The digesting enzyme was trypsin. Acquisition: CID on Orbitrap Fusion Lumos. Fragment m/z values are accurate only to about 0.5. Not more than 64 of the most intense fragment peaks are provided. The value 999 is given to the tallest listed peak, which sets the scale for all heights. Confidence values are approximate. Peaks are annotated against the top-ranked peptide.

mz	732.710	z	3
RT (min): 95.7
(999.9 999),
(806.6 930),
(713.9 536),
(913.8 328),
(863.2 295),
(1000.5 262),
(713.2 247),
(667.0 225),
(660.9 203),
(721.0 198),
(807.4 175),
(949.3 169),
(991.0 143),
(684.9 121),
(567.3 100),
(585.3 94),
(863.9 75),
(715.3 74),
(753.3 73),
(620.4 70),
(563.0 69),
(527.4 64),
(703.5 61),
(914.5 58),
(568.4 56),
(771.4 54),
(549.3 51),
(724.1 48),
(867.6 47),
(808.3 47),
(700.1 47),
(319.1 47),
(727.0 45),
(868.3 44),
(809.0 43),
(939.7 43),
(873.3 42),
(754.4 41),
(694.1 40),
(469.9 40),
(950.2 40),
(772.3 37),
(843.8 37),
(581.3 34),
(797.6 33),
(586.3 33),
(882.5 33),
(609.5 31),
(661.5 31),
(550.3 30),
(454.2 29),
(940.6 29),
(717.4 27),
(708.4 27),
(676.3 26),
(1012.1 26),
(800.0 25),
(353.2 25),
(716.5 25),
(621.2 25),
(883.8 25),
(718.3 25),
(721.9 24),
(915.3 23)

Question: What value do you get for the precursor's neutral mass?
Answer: The value is 2195.108 Da, the product of (m/z − 1.00728) and 3.

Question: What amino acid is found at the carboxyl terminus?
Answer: It is arginine (R).

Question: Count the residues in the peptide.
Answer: Residue count: 18.

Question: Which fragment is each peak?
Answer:
y3+ +GSR: 319.1
y5+ +FD: 581.3
y9++: 620.4
y10++ +E: 684.9
y11++ +G: 713.2
y12++ +W: 806.6
y13++ +L: 863.2
y14++ +T: 913.8
y15++ +A: 949.3
y16++ +T: 999.9
y16+++: 667.0
b6+: 585.3
b7+ +W: 771.4
y16-H2O+++: 660.9
b6-H2O+: 567.3
b6+ isotope: 586.3

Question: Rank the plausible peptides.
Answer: VVTATLWGEDADK(tmt)FDGSR, 0.99

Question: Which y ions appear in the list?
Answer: y3, y5, y9, y10, y11, y12, y13, y14, y15 and y16.

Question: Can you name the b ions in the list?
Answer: b6 and b7.